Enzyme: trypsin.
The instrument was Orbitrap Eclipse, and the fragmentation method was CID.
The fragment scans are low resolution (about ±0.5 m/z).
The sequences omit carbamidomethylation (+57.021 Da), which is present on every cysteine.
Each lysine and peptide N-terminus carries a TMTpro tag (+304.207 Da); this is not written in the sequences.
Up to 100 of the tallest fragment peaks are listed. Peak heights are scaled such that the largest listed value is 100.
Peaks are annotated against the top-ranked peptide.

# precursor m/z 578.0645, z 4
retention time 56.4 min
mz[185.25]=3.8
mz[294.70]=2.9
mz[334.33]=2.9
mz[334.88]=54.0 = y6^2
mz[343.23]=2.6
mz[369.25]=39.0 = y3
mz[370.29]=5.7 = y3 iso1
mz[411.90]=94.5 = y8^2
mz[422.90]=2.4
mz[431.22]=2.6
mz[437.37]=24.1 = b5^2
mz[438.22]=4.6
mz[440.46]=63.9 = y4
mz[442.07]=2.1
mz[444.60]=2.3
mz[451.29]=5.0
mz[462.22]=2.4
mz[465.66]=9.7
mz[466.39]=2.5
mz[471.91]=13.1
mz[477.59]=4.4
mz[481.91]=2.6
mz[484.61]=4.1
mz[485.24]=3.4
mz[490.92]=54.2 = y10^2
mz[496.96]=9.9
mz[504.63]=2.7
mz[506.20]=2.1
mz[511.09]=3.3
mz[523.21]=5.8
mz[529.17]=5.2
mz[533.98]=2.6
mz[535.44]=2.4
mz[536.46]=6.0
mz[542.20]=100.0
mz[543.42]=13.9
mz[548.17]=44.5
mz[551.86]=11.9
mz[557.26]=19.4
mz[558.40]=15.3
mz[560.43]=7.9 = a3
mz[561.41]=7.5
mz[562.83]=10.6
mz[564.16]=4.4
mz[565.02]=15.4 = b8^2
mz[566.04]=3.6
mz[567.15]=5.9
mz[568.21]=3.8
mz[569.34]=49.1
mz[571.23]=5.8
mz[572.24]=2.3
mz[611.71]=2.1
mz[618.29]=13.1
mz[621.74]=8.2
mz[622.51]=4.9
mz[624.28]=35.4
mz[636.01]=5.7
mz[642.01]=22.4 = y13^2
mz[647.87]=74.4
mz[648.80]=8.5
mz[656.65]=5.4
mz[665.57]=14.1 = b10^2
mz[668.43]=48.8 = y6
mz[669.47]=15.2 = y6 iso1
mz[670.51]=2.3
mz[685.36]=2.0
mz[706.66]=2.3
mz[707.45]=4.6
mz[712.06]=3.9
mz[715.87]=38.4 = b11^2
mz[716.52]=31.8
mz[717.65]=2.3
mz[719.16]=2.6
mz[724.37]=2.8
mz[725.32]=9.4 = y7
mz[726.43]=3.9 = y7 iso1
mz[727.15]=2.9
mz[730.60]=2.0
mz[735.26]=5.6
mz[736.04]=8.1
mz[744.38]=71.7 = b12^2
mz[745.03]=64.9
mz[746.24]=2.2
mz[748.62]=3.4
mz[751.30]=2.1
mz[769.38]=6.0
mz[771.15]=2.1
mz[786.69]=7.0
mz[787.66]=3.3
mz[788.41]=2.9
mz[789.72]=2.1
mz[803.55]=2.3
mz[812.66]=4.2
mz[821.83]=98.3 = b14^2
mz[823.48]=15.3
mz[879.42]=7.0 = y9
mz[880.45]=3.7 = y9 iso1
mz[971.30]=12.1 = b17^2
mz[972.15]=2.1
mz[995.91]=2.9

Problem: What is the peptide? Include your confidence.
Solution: IVAERPGTNSTGPGPMAPPR
Reliability: very high

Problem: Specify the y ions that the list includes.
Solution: y3, y4, y6, y7, y8, y9, y10 and y13.

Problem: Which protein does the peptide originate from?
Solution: Transcription intermediary factor 1-beta (Trim28, Q62318), residues 409 to 428.

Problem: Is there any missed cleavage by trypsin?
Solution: No missed sites.